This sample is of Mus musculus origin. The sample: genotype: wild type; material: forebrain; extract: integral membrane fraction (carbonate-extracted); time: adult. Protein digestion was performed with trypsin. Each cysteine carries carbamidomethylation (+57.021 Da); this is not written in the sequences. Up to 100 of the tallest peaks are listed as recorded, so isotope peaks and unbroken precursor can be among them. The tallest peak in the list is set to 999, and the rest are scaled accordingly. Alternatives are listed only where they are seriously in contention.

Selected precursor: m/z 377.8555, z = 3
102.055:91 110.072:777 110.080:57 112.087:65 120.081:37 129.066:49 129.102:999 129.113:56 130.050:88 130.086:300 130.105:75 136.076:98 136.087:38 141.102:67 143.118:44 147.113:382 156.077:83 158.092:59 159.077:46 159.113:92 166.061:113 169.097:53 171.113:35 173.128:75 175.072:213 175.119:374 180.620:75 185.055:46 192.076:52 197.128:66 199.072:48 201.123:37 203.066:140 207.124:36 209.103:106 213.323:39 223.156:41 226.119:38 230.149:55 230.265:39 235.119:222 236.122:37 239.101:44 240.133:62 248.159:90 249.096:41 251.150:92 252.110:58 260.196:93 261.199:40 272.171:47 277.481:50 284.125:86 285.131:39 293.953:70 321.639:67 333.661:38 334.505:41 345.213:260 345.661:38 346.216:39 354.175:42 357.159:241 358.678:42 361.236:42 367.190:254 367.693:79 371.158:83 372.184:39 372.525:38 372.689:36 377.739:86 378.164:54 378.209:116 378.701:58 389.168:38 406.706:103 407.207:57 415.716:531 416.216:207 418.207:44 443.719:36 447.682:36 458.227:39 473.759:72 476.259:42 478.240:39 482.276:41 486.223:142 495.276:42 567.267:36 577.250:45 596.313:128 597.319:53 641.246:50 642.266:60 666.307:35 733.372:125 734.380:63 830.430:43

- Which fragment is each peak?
  110.072 -> imm(H) | 129.102 -> y(1)-H2O | 130.086 -> y(1)-NH3 | 147.113 -> y(1) | 175.072 -> a(2) | 185.055 -> b(2)-H2O | 203.066 -> b(2) | 230.149 -> y(2)-H2O | 248.159 -> y(2) | 277.481 -> y(7)+++ | 284.125 -> b(3)-H2O | 285.131 -> b(3)-H2O M+1 | 345.213 -> y(3) | 346.216 -> y(3) M+1 | 358.678 -> y(6)-NH3++ | 367.190 -> y(6)++ | 367.693 -> y(6)++ M+1 | 372.184 -> precursor-NH3+++ | 389.168 -> int(HNH) | 415.716 -> y(7)++ | 416.216 -> y(7)++ M+1 | 482.276 -> y(4) | 486.223 -> int(PHNH) | 596.313 -> y(5) | 597.319 -> y(5) M+1 | 733.372 -> y(6) | 734.380 -> y(6) M+1 | 830.430 -> y(7)

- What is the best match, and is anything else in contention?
  DSVPHNHPTK
Chance of being right: 99%